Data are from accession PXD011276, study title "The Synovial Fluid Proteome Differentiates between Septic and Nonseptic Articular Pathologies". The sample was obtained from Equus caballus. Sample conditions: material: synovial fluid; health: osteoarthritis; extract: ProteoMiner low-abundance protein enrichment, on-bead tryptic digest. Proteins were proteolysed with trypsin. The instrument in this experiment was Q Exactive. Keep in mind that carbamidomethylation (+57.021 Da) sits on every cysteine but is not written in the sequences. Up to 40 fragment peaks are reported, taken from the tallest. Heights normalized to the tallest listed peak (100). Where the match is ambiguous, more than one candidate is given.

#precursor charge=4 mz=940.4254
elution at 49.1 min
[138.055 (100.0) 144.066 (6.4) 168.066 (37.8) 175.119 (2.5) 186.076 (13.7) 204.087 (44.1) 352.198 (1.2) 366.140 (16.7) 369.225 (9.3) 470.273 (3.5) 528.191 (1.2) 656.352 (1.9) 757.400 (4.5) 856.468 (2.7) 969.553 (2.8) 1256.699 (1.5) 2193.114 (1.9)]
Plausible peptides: unassigned
Measured neutral mass: 3757.672 Da